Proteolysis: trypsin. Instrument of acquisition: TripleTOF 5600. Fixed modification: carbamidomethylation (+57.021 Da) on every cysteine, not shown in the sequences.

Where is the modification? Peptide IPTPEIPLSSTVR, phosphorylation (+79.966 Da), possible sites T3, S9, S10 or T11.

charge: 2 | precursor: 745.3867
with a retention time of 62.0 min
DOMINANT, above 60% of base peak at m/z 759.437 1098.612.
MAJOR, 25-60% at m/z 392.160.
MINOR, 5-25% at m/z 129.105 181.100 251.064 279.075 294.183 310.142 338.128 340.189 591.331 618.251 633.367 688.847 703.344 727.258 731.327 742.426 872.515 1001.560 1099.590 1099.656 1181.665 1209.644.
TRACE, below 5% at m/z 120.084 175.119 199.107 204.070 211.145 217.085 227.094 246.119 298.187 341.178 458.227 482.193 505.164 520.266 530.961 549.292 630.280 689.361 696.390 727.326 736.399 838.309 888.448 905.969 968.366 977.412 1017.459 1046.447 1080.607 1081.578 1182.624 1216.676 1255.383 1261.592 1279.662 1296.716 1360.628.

The assignment to T3 agrees with b3 at 392.160, y7 at 759.437 and y10 at 1098.612, while the assignment to S9 does not. Checked against b3 at 392.160, y7 at 759.437 and y10 at 1098.612: T3 fits, no fit for S10. Ion(s) b3 at 392.160, y7 at 759.437 and y10 at 1098.612: match for T3, no match for T11. With the modification at T3, the peptide reads IPT(+79.97)PEIPLSSTVR.

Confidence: secure
Assignments: 175.119 (y1); 211.145 (b2); 279.075 (int(PT(+79.97))); 294.183 (b3-H3PO4); 392.160 (b3); 505.164 (int(PT(+79.97)PE)); 549.292 (y5); 591.331 (y11-H3PO4++); 618.251 (b5); 633.367 (b6-H3PO4); 688.847 (y12++); 696.390 (precursor-H3PO4++); 703.344 (a6); 731.327 (b6); 759.437 (y7); 872.515 (y8); 1001.560 (y9); 1080.607 (y10-H2O); 1081.578 (y10-NH3); 1098.612 (y10); 1181.665 (y11-H3PO4)